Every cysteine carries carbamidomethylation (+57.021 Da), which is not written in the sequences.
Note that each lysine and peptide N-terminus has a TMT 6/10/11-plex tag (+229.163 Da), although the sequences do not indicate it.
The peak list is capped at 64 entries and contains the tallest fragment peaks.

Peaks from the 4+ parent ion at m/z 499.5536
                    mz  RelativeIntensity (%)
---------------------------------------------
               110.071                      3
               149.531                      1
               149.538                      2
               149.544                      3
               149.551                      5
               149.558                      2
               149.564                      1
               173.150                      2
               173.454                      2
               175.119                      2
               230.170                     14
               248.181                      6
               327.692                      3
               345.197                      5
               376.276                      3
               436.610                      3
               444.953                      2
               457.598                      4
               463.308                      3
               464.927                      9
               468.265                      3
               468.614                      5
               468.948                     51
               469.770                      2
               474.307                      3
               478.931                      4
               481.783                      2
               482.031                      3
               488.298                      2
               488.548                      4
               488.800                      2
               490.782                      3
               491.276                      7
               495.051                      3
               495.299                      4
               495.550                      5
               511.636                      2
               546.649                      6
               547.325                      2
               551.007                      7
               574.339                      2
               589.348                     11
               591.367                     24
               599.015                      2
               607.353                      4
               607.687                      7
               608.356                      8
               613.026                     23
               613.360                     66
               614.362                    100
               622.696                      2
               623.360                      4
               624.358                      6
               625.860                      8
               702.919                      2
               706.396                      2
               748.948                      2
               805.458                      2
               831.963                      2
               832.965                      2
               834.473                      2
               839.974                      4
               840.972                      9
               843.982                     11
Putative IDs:
1. DTEKKDQSK | confident, 98%
Formula: C75[13C]16H155N17[15N]4O27
Monoisotopic mass: 1994.1819 Da
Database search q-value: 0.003
From protein: A-kinase anchor protein 4 (AKAP4, Q5JQC9)
Location: 84-92
Measured neutral mass: 1994.185 Da
Assignments: 230.17 [cleaved tag]; 345.20 [b1]; 376.28 [y1]; 463.31 [y2]; 468.95 [b6^3]; 474.31 [y6^3]; 495.05 [precursor-H2O^4]; 495.30 [precursor-NH3^4]; 495.55 [precursor-NH3^4 13C]; 511.64 [b7^3]; 551.01 [y8^3]; 574.34 [y3-NH3]; 591.37 [y3]; 702.92 [b6^2]; 706.40 [y4]

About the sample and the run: This one is from Homo sapiens. The sample: material: sperm from semen; clinical group: normal. Proteolysis: trypsin. Mass spectrometer Orbitrap Fusion, fragmentation HCD.